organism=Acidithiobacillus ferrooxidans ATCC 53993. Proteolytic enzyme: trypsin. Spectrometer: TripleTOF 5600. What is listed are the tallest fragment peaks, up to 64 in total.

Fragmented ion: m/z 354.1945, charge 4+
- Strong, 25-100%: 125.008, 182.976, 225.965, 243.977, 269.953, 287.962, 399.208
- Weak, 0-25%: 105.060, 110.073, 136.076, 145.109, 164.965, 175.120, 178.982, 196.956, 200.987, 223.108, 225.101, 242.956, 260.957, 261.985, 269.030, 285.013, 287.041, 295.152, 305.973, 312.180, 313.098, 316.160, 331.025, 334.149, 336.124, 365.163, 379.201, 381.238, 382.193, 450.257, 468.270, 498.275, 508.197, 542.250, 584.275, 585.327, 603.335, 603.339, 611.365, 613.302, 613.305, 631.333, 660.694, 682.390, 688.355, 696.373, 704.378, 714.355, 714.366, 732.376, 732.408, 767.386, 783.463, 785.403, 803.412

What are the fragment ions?
175.120 [y1 +R], 312.180 [y2 +H], 399.208 [y3 +S], 498.275 [y4 +V], 611.365 [y5 +I], 682.390 [y6 +A], 783.463 [y7 +T], 381.238 [b2 +[iTRAQ4plex]-VH], 468.270 [b3 +S], 631.333 [b4 +Y], 732.376 [b5 +T], 803.412 [b6 +A], 295.152 [y2-NH3], 450.257 [b3-H2O], 714.366 [b5-H2O], 785.403 [b6-H2O], 603.339 [a4], 110.073 [H immonium], 136.076 [Y immonium], 145.109 [whole tag]

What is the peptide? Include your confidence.
[iTRAQ4plex]-VHSYTAIVSHR (very high, 99%)

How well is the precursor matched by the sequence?
The calculated m/z equals 354.1984; accordingly, the error equals -11.1 ppm.

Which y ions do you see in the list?
y1, y2, y3, y4, y5, y6 and y7.

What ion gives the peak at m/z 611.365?
m/z 611.365 is identified as y5, representing the last 5 residues (IVSHR), charge 1+.